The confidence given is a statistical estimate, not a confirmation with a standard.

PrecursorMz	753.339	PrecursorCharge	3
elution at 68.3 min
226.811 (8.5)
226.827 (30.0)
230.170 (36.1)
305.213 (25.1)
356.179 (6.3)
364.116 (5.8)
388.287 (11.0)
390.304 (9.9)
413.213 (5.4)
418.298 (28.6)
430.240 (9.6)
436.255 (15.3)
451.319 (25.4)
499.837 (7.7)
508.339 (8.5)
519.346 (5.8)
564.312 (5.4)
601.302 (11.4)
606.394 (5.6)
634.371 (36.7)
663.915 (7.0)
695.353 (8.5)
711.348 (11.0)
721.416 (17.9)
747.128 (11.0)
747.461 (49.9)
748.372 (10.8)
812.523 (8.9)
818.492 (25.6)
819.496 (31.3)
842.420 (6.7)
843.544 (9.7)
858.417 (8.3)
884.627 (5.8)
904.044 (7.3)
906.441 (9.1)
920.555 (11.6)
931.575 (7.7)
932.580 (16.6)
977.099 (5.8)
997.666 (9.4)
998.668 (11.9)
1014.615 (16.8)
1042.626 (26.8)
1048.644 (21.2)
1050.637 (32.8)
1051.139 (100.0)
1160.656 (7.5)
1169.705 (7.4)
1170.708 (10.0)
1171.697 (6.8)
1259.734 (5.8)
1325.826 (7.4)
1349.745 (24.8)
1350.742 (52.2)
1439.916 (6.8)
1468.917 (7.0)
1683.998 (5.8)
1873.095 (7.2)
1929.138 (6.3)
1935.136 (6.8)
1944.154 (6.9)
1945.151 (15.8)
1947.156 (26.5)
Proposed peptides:
  (tmtpro)-MM(ox)QFMTM(ox)DGTFGNPASR: less likely
  (tmtpro)-MM(ox)QFM(ox)TMDGTFGNPASR: less likely
  (tmtpro)-MMQFM(ox)TM(ox)DGTFGNPASR: less likely
Same sequence; the site is what is uncertain.
Observed mass: 2256.995 Da
Explained peaks for the leading candidate: 305.213 intact tag; 413.213 y4-NH3+; 430.240 y4+; 436.255 b1+; 601.302 y6+; 711.348 b3+; 748.372 y7+; 858.417 b4+; 906.441 y9+
Looks chimeric with: (tmtpro)-LTDLAINNVNK(tmtpro)K(tmtpro) [z=3] - 451.319 y1+; 519.346 b2+; 634.371 b3+; 818.492 b5+; 931.575 b6+; 997.666 y3+

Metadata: Proteolytic enzyme: trypsin. MS/MS acquired on Orbitrap Fusion Lumos.